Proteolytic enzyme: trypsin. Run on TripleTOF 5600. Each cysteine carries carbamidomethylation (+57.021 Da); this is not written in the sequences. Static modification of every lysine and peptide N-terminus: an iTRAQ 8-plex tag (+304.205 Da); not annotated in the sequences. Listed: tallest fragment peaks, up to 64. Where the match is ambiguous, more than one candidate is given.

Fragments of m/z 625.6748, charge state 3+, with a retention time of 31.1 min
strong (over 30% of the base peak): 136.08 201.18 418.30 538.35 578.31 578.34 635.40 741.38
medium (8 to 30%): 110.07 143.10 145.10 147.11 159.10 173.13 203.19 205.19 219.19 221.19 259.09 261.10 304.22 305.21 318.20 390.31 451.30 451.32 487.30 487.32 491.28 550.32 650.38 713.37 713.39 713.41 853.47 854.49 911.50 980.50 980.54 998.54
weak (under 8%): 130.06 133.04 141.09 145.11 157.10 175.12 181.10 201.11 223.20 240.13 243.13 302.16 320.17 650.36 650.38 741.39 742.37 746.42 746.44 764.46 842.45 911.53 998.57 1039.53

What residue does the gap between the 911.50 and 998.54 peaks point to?
The difference is 87.04, which corresponds to serine (S), residue mass 87.03.

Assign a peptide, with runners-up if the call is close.
LCYIGSLEPSK [0.99]

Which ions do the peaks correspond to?
C(cam) immonium at 133.04, Y immonium at 136.08, LE internal at 243.13, cleaved tag at 305.21, y3(2+) at 318.20, a1 at 390.31, b1 at 418.30, y1 at 451.32, y2 at 538.35, a2 at 550.32, b2 at 578.34, y3 at 635.40, a3 at 713.39, b3 at 741.39, y4-H2O at 746.44, y4 at 764.46, b4 at 854.49, b5 at 911.50, b6-H2O at 980.50, b6 at 998.54

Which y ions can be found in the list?
y1, y2, y3 and y4.

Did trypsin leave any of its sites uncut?
Zero missed sites.

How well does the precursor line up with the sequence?
Theory gives m/z 625.6884; the error is then -21.7 ppm.